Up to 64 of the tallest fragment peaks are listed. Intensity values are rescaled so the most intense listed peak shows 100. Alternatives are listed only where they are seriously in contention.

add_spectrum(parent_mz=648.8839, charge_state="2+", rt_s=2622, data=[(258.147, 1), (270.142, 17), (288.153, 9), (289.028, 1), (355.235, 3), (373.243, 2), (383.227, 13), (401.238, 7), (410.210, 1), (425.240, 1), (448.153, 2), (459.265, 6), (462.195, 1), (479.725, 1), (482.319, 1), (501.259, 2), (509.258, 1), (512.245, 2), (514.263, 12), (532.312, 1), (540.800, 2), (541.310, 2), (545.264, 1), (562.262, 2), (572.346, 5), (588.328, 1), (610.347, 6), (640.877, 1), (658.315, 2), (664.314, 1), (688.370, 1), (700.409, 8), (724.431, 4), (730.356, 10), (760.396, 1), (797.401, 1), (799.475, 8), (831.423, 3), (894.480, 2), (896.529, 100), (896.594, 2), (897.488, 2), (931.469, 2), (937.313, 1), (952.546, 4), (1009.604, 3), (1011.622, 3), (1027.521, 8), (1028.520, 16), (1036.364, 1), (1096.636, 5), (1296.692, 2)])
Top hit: MRLPRAAGGLVR
P(correct): 0.70
Fragment ions: b2-18 270.142, b2 288.153, a3 373.243, b3-18 383.227, b3 401.238, y6 572.346, y8 799.475, y9 896.529, y10 1009.604

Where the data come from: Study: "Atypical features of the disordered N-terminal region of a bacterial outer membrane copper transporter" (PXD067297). Source organism: Caulobacter vibrioides NA1000. Recorded for this sample: strain: NA1000; medium: PYE. Enzymatic digestion was performed using trypsin. For these measurements the instrument was timsTOF Pro.